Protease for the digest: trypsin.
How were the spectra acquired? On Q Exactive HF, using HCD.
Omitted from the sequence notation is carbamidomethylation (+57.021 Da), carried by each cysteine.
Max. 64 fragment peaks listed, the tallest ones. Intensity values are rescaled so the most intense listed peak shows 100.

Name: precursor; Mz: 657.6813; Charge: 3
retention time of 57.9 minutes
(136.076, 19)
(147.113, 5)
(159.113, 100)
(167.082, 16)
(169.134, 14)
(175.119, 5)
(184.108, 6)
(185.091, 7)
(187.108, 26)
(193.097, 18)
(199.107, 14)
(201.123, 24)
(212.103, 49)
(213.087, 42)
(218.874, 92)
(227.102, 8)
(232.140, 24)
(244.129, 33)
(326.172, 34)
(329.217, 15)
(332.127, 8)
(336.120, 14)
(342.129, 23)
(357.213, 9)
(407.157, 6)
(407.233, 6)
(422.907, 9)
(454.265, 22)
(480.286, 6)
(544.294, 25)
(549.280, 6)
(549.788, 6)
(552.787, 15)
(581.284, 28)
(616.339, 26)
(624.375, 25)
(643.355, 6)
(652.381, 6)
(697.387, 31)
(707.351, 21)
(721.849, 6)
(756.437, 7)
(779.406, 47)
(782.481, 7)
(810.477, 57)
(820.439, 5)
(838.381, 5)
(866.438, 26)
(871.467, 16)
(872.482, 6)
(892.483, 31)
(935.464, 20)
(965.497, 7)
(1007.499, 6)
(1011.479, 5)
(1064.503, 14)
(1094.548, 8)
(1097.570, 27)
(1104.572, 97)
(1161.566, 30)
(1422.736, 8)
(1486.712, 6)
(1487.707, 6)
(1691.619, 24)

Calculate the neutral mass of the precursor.
1970.022 Da, found by subtracting 1.00728 from the m/z and multiplying the difference by 3.

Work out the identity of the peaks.
Imm-Y 136.076; y1 147.113; a2 159.113; b2 187.108; b3 244.129; PDI internal 326.172; a4 329.217; PED internal 342.129; b4 357.213; y3 407.233; b9^2 454.265; y4 544.294; y9^2 581.284; y5-64 643.355; b7 697.387; y5 707.351; y6-64 756.437; a8 782.481; b8 810.477; y6 820.439; y7-64 871.467; y7 935.464; y8 1064.503; y9 1161.566; y12 1486.712; y12 isotope 1487.707

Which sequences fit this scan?
SVGLKPDIPEDLYHM(ox)IK (99%)